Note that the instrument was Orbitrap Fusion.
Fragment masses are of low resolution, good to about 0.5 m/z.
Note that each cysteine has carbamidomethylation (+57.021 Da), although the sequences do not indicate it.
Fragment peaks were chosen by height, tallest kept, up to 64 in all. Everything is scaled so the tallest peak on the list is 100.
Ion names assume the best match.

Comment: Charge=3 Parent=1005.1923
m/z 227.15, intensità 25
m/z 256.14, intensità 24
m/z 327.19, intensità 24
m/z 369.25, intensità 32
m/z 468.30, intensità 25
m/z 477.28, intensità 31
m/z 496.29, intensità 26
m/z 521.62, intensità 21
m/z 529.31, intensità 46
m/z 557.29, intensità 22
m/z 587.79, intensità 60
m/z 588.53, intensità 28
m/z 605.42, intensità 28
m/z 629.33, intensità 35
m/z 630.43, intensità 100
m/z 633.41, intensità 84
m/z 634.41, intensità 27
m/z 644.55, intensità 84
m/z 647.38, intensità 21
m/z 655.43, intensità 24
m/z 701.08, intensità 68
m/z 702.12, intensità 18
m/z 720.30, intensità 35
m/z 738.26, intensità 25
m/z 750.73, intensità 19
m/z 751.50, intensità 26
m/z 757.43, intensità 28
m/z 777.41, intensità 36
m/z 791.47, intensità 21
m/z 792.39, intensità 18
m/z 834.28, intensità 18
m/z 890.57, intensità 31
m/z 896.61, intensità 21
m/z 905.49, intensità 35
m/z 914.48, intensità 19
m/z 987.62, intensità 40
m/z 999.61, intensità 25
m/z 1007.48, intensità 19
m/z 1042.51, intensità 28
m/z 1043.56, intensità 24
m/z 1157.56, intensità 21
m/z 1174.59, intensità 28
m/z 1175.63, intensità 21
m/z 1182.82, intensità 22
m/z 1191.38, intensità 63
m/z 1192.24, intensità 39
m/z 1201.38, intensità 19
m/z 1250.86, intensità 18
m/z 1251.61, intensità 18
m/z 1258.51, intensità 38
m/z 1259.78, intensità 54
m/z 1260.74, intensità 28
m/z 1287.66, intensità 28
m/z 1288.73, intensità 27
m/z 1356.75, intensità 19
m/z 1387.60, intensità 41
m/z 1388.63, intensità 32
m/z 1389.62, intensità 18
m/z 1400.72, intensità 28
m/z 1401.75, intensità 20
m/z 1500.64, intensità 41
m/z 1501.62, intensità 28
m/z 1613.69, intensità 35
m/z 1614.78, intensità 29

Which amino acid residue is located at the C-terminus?
Lysine, written K.

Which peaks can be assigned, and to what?
y2 = 256.14 | y3 = 327.19 | y5 = 557.29 | y6 = 720.30 | y7 = 791.47 | y8 = 905.49 | y9 = 1042.51 | y11 = 1258.51 | y12 = 1387.60 | y13 = 1500.64 | y13(2+) = 750.73 | y14 = 1613.69 | y21(2+) = 1191.38 | y22(2+) = 1259.78 | b4 = 496.29 | b5 = 633.41 | b10 = 1174.59 | b10(2+) = 587.79 | b11 = 1287.66 | b11(2+) = 644.55 | b12 = 1400.72 | b12(2+) = 701.08 | b13(2+) = 757.43 | b23(3+) = 896.61 | y24-H2O(2+) = 1356.75 | a4 = 468.30 | y10 or b10-NH3 = 1157.56 | b5 iso1 = 634.41 | y9 iso1 = 1043.56 | b10 iso1 = 1175.63 | b11 iso1 = 1288.73 | y12 iso1 = 1388.63 | b12 iso1 = 1401.75 | y13 iso1 = 1501.62 | y14 iso1 = 1614.78

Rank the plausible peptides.
K[+8.0142]FVIHPESNNLIIIETDHNAYTEATK[+8.0142]
Confidence: firm